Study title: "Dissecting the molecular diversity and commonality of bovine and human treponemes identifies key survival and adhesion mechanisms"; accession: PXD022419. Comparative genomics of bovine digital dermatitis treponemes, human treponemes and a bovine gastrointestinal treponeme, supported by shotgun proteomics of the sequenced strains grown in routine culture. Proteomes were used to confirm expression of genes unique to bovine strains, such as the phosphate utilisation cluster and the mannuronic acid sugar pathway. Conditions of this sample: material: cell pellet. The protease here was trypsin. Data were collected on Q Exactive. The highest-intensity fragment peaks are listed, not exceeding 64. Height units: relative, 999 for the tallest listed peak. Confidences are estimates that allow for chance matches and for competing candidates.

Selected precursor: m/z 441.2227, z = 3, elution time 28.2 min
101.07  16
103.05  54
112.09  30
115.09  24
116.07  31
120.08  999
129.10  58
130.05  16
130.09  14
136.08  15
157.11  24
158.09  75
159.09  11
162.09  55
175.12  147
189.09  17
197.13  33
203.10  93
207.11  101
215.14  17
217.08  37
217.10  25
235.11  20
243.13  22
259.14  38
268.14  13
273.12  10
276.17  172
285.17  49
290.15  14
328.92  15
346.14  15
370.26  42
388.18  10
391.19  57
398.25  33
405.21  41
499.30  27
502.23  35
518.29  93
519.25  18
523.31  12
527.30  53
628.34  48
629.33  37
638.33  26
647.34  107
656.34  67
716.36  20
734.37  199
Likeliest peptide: RQLEEFQTDR (almost certain, 99%)
Modifications: none
Theoretical neutral mass: 1320.6422 Da
Cleavages seen: 8 of 9
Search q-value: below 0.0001
Protein: Aspartyl/glutamyl-tRNA(Asn/Gln) amidotransferase subunit B (gatB, A0A0B7GYJ2)
Position in protein: 245-254
Neutral mass: 1320.646 Da
Residues whose order the peaks leave open: R1-Q2
Annotated peaks: 120.08 imm F, 175.12 y1, 158.09 y1-NH3, 656.34 b5, 391.19 y3, 527.30 b4, 285.17 b2, 628.34 a5, 370.26 a3, 502.23 y4-NH3, 398.25 b3, 112.09 imm R-NH3, 499.30 a4, 638.33 b5-H2O, 157.11 y1-H2O, 243.13 int. LE, 519.25 y4, 215.14 int. LE-CO, 101.07 imm Q, 290.15 y2, 268.14 b2-NH3, 273.12 y2-NH3